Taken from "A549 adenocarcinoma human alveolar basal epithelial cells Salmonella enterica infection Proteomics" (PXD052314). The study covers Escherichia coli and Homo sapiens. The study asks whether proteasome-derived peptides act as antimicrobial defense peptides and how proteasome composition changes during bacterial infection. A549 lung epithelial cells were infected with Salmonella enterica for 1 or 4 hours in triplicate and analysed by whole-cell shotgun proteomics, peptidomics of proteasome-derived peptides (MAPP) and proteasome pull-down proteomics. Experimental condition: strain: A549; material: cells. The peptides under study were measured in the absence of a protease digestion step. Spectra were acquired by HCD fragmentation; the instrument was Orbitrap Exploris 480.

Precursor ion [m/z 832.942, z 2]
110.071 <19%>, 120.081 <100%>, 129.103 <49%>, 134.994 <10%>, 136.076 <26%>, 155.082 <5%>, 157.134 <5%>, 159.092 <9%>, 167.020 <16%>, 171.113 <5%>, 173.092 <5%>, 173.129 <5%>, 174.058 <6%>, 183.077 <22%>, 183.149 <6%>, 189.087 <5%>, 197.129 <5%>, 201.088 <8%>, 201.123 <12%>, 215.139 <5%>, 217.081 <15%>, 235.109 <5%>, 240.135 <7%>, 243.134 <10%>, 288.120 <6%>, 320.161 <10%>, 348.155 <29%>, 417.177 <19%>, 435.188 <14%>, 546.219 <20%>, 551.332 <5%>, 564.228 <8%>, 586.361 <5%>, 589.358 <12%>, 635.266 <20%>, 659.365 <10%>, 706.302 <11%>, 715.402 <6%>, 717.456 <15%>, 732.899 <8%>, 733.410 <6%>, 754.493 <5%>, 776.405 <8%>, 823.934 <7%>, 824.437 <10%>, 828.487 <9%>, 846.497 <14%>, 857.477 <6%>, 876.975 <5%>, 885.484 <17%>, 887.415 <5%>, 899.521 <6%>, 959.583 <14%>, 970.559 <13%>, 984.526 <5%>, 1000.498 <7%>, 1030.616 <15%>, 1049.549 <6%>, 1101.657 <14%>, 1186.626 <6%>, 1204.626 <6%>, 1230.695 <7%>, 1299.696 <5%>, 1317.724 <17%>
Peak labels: {"imm(F)": 120.081, "a2": 173.092, "internal LS-CO": 173.129, "b2-H2O": 183.077, "internal SE-CO": 189.087, "b2": 201.088, "internal LS": 201.123, "internal SE": 217.081, "internal FS": 235.109, "y2-H2O": 243.134, "internal SEA": 288.120, "a3": 320.161, "b3": 348.155, "b4-H2O": 417.177, "b4": 435.188, "b5-H2O": 546.219, "y10²⁺": 551.332, "b5": 564.228, "y5": 589.358, "b6": 635.266, "b12²⁺": 659.365, "b7": 706.302, "y6": 717.456, "y13²⁺": 732.899, "prec-H2O²⁺": 823.934, "prec-NH3²⁺": 824.437, "y7-H2O": 828.487, "y7": 846.497, "y8": 959.583, "y9": 1030.616, "y10": 1101.657, "b11-H2O": 1186.626, "b11": 1204.626, "y11": 1230.695, "b12-H2O": 1299.696, "b12": 1317.724}
Call: (ac)-SAFSEAALEKKLSEL
Confidence in the match: firm, 99%
Other contenders: none close
Elemental formula: C74H121N17O26
Explained intensity: 65%
Taxon: Homo sapiens